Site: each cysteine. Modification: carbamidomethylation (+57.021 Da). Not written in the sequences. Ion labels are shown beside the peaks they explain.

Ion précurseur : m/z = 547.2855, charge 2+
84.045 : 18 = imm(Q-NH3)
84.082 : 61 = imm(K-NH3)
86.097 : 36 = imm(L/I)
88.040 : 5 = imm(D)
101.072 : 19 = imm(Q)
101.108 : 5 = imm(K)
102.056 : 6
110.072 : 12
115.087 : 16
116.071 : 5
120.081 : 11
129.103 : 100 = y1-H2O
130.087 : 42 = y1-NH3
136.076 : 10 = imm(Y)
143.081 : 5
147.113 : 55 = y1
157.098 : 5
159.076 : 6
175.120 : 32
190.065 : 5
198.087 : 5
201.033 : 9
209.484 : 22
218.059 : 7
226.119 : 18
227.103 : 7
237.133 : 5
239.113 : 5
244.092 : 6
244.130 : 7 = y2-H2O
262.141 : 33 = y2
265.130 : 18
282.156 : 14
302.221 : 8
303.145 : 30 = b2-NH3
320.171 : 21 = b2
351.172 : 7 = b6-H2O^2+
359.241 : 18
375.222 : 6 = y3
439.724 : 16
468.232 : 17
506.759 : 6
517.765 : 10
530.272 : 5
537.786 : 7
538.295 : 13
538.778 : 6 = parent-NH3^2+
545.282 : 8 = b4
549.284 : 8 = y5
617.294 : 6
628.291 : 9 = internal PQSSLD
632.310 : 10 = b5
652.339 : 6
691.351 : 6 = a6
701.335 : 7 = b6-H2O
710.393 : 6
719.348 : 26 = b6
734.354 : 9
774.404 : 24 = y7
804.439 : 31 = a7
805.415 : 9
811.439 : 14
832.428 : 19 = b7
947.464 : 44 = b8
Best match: YRPQSSLDK - 99%
Mods: none
Theoretical neutral mass: 1092.5564 Da
Precursor mass error: +0.1 ppm
Matched intensity: 64%
Peptide ends: one end was not made by the enzyme

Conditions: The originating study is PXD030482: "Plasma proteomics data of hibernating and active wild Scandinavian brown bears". Taxon: Ursus arctos arctos. Sample details: material: blood plasma (EDTA); extract: 50K MWCO filter permeate. Digest: trypsin. Instrument: Q Exactive HF (fragmentation by HCD).